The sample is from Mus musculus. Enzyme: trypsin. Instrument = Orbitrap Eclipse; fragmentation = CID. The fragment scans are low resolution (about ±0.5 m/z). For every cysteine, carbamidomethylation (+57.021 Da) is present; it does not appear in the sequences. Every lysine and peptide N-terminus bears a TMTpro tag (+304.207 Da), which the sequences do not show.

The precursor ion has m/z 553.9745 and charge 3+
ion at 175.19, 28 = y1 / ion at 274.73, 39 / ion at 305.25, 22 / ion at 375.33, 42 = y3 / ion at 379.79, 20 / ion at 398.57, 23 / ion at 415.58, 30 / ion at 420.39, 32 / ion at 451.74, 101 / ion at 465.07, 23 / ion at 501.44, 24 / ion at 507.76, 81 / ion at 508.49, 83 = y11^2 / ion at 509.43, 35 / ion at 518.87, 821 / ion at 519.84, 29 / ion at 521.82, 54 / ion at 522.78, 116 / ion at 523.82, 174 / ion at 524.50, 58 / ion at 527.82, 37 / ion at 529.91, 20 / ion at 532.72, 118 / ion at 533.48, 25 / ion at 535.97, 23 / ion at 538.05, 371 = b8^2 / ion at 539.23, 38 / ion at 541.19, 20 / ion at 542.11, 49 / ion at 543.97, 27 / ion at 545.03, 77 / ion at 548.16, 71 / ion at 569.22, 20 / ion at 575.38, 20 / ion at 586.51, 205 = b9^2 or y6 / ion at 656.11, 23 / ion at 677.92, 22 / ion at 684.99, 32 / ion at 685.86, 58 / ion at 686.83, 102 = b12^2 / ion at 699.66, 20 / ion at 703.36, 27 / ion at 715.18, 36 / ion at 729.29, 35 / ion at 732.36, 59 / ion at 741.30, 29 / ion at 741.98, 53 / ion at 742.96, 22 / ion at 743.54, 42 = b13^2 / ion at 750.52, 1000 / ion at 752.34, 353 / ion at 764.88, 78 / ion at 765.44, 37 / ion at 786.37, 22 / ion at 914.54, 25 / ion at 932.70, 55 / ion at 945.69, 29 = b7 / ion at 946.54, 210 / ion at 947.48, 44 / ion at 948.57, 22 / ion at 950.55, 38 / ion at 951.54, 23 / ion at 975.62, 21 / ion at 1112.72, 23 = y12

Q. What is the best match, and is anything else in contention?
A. {"SRPASAAEPGGSLR": "firm"}

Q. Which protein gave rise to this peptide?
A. Phospholipid transfer protein C2CD2L (C2cd2l, Q80X80), residues 48 to 61.

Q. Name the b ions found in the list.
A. b7, b8, b12 and b13.